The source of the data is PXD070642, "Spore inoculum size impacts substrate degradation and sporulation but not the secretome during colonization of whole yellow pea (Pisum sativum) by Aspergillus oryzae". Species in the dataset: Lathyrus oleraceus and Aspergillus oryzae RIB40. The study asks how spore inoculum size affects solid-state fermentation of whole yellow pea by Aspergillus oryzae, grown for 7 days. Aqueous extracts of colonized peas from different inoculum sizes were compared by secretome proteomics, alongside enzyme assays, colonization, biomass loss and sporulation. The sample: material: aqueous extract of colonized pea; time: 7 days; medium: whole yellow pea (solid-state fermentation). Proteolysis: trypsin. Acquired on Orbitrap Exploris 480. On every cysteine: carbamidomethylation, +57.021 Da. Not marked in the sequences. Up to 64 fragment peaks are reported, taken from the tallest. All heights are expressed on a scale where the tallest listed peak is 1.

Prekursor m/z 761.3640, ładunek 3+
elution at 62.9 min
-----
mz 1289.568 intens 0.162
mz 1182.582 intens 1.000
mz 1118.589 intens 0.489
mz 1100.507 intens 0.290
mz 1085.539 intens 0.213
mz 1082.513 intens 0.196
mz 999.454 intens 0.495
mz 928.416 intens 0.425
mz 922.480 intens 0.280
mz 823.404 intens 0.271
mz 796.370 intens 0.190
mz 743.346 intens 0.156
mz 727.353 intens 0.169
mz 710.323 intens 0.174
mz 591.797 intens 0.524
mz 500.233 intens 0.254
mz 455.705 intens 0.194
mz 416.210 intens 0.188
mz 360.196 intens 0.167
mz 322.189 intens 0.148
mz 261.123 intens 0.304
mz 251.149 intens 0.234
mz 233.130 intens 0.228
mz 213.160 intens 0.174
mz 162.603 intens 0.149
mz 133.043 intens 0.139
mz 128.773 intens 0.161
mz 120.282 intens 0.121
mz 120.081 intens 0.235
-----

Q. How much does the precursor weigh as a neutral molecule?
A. 2281.070 Da, calculated as (m/z − 1.00728) × 3.

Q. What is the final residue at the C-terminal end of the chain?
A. Lysine [K].

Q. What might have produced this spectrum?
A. LHAEEFSNATPYVIM(+15.99)FGPDK
Certainty: almost certain

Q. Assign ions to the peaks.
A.
  120.081 F immonium
  213.160 VI internal
  233.130 PY-28 internal
  251.149 b2
  261.123 PY internal
  322.189 b3
  360.196 PYV internal
  416.210 y4
  455.705 b8-18(2+)
  500.233 b9(2+)
  591.797 y10(2+)
  710.323 y6
  727.353 b6
  796.370 b7-18
  823.404 y7
  922.480 y8
  928.416 b8
  999.454 b9
  1085.539 y9
  1100.507 b10
  1118.589 y10-64
  1182.582 y10

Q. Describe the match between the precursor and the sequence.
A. By calculation the m/z is 761.3648, which means an error of -1.0 ppm.